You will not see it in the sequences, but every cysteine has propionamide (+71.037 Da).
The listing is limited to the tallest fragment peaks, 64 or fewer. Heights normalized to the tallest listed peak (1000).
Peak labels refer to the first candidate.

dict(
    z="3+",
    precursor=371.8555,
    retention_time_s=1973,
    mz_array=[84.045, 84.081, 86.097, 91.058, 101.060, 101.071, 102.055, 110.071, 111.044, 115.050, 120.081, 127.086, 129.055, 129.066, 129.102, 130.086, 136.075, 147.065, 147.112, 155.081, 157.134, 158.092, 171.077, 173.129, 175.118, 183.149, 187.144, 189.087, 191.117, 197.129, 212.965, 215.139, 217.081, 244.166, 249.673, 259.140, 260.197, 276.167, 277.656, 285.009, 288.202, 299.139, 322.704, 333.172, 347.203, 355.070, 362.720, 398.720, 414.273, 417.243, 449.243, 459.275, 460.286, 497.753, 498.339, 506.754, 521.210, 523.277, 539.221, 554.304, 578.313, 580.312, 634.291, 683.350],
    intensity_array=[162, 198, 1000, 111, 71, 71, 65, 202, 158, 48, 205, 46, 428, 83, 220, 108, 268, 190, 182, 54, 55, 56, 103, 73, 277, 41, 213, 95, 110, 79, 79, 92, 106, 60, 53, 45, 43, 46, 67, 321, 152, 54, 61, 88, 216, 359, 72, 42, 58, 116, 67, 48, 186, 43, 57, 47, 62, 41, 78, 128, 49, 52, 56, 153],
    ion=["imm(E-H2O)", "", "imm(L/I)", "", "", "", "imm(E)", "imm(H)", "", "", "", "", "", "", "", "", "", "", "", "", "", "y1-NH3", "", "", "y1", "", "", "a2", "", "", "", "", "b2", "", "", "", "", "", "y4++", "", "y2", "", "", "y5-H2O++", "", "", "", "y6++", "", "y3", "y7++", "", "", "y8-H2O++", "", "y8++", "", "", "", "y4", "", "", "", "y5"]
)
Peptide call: TDTLEHELR (99%)
PTMs: none
Chemical formula: C46H76N14O18
Error: -1.4 ppm
Share of listed intensity explained: 35%
From protein: Tax1-binding protein 1 homolog (TAX1BP1, Q2KJE0)
Location: 424-432
Organism: Bos taurus
Neutral mass: 1112.545 Da
Order not shown by the fragments: none

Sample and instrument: Organism of origin: Bos taurus. The sample: strain: German Holstein; material: kidney cortex and medulla; medium: total mixed ration, 15% crude protein. Digest: trypsin. MS used: Q Exactive HF.